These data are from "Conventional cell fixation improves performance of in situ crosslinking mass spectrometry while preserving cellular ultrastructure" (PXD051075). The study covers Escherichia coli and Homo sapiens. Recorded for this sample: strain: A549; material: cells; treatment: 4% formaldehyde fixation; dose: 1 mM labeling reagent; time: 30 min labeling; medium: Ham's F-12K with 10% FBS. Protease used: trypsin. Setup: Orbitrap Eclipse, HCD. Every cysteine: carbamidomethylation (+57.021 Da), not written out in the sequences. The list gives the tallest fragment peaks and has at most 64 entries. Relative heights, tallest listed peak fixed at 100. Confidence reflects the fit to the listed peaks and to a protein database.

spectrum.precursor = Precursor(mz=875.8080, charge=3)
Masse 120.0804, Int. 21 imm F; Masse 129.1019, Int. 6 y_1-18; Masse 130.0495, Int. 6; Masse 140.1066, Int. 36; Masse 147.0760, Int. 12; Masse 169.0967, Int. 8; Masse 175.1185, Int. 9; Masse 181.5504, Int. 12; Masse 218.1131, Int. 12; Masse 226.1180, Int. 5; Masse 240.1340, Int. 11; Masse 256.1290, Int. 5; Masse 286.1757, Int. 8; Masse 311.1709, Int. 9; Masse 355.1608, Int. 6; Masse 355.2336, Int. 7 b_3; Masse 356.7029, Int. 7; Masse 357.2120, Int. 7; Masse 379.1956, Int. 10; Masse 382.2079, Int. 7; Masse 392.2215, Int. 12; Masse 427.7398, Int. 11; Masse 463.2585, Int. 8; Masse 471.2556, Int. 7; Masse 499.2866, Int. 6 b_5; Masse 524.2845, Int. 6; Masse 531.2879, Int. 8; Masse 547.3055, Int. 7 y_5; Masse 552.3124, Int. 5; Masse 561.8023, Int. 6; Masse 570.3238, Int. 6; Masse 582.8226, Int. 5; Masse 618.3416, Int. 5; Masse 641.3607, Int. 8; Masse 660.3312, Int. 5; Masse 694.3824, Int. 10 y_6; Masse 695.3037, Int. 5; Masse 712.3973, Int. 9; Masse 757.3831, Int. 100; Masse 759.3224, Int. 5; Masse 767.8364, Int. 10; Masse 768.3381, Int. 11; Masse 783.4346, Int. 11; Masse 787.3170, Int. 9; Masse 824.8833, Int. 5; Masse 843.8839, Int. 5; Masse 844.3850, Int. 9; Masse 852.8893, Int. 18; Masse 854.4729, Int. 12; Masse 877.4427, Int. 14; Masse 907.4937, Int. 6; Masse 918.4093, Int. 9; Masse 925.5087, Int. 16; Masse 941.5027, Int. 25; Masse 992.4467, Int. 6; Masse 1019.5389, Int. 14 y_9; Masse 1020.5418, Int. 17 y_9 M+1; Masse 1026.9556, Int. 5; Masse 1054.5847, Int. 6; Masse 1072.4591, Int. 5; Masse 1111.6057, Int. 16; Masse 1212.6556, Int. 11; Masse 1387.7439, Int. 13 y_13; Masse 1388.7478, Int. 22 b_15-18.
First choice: VK[+56.0262]ASGPGLNTTGVPASLPVEFTIDAK
Chance of being right: 35%
Neutral mass: 2624.402 Da